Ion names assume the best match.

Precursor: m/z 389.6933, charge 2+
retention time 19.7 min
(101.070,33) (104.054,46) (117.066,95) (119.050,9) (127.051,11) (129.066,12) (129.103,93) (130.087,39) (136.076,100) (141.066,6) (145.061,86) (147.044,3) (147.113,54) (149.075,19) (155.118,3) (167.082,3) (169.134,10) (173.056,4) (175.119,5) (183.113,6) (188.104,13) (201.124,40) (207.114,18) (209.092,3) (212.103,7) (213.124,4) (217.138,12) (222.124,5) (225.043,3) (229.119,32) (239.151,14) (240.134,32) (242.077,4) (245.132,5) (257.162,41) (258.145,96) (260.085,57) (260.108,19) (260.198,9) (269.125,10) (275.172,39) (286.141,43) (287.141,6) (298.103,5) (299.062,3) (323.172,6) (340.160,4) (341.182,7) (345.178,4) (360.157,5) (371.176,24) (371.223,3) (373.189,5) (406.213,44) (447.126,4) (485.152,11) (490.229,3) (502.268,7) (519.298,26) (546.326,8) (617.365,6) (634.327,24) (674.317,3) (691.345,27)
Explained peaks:
m/z 101.070: immonium Q
m/z 104.054: immonium M
m/z 117.066: a2
m/z 127.051: b2-H2O
m/z 129.103: y1-H2O
m/z 130.087: y1-NH3
m/z 145.061: b2
m/z 147.113: y1
m/z 173.056: internal GD
m/z 201.124: internal DL-CO
m/z 217.138: internal LM-CO
m/z 229.119: internal DL
m/z 242.077: b3-H2O
m/z 245.132: internal LM
m/z 257.162: y2-H2O
m/z 258.145: y2-NH3
m/z 260.108: internal MQ
m/z 275.172: y2
m/z 286.141: internal GDL
m/z 360.157: internal DLM
m/z 373.189: internal LMQ
m/z 406.213: y3
m/z 502.268: y4-NH3
m/z 519.298: y4
m/z 634.327: y5
m/z 674.317: y6-NH3
m/z 691.345: y6
Top hit: SGDLMQK
Match confidence: very high, 99%
Could also be: none close
PTMs: none
Theoretical neutral mass: 777.3691 Da
Matched intensity: 68%
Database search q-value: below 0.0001
Protein: FprA family A-type flavoprotein (FUT82_13570, A0A0B7GWN0)
Measured neutral mass: 777.372 Da
Stretches of unproven order: none

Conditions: The protease here was trypsin. These spectra were measured on Q Exactive.